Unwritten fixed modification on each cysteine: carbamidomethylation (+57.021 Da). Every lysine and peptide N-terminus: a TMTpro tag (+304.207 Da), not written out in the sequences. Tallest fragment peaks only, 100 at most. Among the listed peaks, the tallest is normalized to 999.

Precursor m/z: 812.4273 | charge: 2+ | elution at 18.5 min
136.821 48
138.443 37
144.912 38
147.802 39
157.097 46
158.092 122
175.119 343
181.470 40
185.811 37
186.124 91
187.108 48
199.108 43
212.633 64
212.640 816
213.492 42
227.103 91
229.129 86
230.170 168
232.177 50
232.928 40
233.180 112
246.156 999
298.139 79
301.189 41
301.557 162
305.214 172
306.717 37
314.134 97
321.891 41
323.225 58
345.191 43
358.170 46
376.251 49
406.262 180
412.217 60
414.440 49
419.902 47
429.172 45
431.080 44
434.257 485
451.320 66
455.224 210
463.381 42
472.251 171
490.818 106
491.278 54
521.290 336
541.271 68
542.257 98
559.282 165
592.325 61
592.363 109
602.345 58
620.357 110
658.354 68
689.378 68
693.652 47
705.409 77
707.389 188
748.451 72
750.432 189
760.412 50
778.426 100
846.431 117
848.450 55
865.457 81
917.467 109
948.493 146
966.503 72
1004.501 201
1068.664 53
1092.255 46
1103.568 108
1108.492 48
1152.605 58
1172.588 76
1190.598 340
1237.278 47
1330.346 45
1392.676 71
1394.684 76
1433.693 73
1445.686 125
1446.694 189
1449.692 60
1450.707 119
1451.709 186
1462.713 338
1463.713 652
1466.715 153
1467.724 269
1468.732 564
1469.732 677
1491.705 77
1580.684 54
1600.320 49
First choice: ESVSASTVSPEAR 99%
Molecular formula: C61[13C]7H115N17[15N]2O26 | Calculated monoisotopic mass: 1622.8436 Da | Precursor error: -2.2 ppm | Explained intensity: 47% | Bond coverage: 11 of 12 | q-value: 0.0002 | Protein: Spen family transcriptional repressor (Spen, F1M816) | Organism: Rattus norvegicus | Precursor neutral mass: 1622.840 Da | Order not fixed by the main ion series: P10-E11
Peak assignments: y1 175.12 | y2 246.16 | y4 472.25 | y5 559.28 | y6 658.35 | y8 846.43 | y9 917.47 | y10 1004.50 | y11 1103.57 | y12 1190.60 | b1 434.26 | b2 521.29 | b3 620.36 | b4 707.39 | b5 778.43 | b6 865.46 | b7 966.50 | b9 1152.61 | y1-NH3 158.09 | y2-NH3 229.13 | y3-NH3 358.17 | y4-NH3 455.22 | y5-H2O 541.27 | y5-NH3 542.26 | y12-H2O 1172.59 | b3-H2O 602.35 | b4-H2O 689.38 | b5-H2O 760.41 | b7-H2O 948.49 | a1 406.26 | a3 592.36 | a5 750.43 | internal SV 187.11 | internal PE-CO 199.11 | internal PE 227.10 | internal PEA 298.14 | internal SPE 314.13 | intact tag 305.21

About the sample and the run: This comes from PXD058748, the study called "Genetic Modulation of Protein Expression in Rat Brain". The sample originates from Rattus norvegicus. Sample details: material: whole brain. Digestion of the proteins employed trypsin. Which instrument and fragmentation? Orbitrap Fusion and HCD.